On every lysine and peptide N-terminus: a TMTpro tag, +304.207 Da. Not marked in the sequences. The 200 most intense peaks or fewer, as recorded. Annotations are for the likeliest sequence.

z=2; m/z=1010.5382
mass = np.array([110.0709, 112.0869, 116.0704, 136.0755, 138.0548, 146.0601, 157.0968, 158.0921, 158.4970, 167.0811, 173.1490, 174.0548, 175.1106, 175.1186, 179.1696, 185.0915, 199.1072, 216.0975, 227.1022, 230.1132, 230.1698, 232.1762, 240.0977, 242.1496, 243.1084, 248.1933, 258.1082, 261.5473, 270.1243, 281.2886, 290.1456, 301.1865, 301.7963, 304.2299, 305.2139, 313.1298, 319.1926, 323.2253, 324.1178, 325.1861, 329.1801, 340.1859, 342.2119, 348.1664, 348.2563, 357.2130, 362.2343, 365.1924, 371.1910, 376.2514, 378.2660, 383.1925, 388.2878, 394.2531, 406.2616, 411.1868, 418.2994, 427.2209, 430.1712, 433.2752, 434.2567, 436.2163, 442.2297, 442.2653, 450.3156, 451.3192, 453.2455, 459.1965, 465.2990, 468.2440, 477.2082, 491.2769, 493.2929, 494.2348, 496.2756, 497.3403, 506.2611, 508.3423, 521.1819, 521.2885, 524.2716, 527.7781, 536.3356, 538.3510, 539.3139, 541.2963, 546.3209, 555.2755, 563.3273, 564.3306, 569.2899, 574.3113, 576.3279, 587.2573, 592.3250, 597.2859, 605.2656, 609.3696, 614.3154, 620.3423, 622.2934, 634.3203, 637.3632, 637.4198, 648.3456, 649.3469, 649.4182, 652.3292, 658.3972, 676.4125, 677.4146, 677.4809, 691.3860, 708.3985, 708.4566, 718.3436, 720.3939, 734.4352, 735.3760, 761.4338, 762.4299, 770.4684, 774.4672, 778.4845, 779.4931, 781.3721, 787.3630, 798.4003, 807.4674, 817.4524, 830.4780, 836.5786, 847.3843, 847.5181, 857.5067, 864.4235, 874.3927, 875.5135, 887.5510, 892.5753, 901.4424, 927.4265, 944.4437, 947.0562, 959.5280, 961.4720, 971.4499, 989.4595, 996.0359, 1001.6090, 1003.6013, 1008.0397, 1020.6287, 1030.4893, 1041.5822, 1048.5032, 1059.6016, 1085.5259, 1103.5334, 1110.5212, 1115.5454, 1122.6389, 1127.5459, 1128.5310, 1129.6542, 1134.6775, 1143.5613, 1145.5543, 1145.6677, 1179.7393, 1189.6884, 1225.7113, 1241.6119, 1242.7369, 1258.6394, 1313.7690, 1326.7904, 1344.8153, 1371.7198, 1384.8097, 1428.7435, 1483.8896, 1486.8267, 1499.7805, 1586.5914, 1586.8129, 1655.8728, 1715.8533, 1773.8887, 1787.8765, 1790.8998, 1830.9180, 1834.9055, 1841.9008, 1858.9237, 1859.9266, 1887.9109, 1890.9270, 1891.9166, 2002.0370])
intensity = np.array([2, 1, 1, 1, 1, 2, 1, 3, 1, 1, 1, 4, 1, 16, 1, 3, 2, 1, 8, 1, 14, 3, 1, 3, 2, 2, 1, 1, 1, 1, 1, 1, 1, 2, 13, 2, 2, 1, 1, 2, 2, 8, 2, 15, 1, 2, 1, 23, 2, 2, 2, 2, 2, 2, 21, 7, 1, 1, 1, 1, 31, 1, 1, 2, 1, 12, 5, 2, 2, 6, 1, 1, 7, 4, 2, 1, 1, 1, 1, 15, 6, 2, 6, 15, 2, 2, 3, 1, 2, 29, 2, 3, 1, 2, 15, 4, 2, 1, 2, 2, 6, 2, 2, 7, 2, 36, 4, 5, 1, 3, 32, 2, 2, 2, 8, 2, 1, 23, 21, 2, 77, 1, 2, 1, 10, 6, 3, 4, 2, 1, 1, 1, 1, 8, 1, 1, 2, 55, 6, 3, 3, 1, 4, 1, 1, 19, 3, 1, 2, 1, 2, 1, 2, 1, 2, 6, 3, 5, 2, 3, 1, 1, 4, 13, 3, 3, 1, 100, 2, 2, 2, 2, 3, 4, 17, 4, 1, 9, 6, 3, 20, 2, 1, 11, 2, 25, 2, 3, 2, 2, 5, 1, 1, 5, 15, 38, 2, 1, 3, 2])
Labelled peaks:
175.1186	y1
365.1924	y2
494.2348	y3
622.2934	y4
735.3760	y5
864.4235	y6
961.4720	y7
1048.5032	y8
1145.5543	y9
1258.6394	y10
1371.7198	y11
1428.7435	y12
1499.7805	y13
1586.8129	y14
434.2567	b1
521.2885	b2
592.3250	b3
649.3469	b4
762.4299	b5
875.5135	b6
1059.6016	b8
1655.8728	b13
158.0921	y1-NH3
348.1664	y2-NH3
477.2082	y3-NH3
605.2656	y4-NH3
718.3436	y5-NH3
944.4437	y7-NH3
1030.4893	y8-H2O
1127.5459	y9-H2O
1128.5310	y9-NH3
1241.6119	y10-NH3
574.3113	b3-H2O
857.5067	b6-H2O
1041.5822	b8-H2O
406.2616	a1
493.2929	a2
564.3306	a3
734.4352	a5
847.5181	a6
157.0968	internal-PS-CO
167.0811	internal-PS-H2O
185.0915	internal-PS
199.1072	internal-PE-CO
216.0975	internal-SAG
227.1022	internal-PE
230.1132	internal-QE-CO
240.0977	internal-QE-H2O
242.1496	internal-LQ
258.1082	internal-QE
329.1801	internal-SAGL
340.1859	internal-PEL
371.1910	internal-ELQ
411.1868	internal-PSPE
427.2209	internal-SPEL
468.2440	internal-PELQ
524.2716	internal-PSPEL
597.2859	internal-PELQE
652.3292	internal-PSPELQ
787.3630	internal-PELQEW(+3.99)
112.0869	Imm-R-NH3
305.2139	cleaved tag
Call: ESAGLIPSPELQEW(+3.99)R [strong, 90%]
Modifications: oxidation to kynurenine on W14; Theoretical neutral mass: 2019.0598 Da; Error: +1.0 ppm; Share of listed intensity explained: 64%; Bonds covered: 14 of 14; Protein: 55 kDa erythrocyte membrane protein (Mpp1, P70290); Location: 213-227; Measured neutral mass: 2019.062 Da; Order not fixed by the main ion series: none

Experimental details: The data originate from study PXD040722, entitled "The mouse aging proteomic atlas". Sample species: Mus musculus. Sample details: strain: C57BL/6J; genotype: wild type; mixed in run: ages 6, 15, 24 and 30 months. Protein cleavage by trypsin. Acquired on Orbitrap Fusion Lumos.